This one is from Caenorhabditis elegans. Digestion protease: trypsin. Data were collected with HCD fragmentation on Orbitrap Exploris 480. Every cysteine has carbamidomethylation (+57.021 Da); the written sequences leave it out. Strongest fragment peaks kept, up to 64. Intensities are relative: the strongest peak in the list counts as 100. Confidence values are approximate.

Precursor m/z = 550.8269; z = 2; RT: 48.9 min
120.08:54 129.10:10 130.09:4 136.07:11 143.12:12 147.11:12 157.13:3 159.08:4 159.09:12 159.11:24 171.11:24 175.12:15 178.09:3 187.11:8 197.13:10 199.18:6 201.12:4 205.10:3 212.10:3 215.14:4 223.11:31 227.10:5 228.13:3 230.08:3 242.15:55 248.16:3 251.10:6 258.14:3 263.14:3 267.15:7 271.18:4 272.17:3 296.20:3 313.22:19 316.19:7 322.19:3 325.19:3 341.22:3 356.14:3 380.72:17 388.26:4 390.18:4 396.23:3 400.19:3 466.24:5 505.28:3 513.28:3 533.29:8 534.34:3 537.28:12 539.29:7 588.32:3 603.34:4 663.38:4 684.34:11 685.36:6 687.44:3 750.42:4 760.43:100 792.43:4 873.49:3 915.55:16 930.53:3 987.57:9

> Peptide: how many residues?
10 residues in total.

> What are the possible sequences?
LGAVPEIVFR 99%

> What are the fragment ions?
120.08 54 immonium F
129.10 10 ?
130.09 4 ?
136.07 11 ?
143.12 12 a2+
147.11 12 ?
157.13 3 ?
159.08 4 ?
159.09 12 ?
159.11 24 ?
171.11 24 b2+
175.12 15 y1+
178.09 3 ?
187.11 8 ?
197.13 10 VP internal
199.18 6 ?
201.12 4 ?
205.10 3 ?
212.10 3 ?
215.14 4 ?
223.11 31 ?
227.10 5 PE internal
228.13 3 GAV internal
230.08 3 ?
242.15 55 b3+
248.16 3 ?
251.10 6 ?
258.14 3 ?
263.14 3 ?
267.15 7 ?
271.18 4 ?
272.17 3 ?
296.20 3 ?
313.22 19 a4+
316.19 7 ?
322.19 3 y2+
325.19 3 GAVP internal
341.22 3 b4+
356.14 3 ?
380.72 17 y6++
388.26 4 ?
390.18 4 ?
396.23 3 ?
400.19 3 ?
466.24 5 ?
505.28 3 ?
513.28 3 ?
533.29 8 ?
534.34 3 y4+
537.28 12 ?
539.29 7 ?
588.32 3 ?
603.34 4 ?
663.38 4 y5+
684.34 11 ?
685.36 6 ?
687.44 3 ?
750.42 4 ?
760.43 100 y6+
792.43 4 ?
873.49 3 ?
915.55 16 ?
930.53 3 y8+
987.57 9 y9+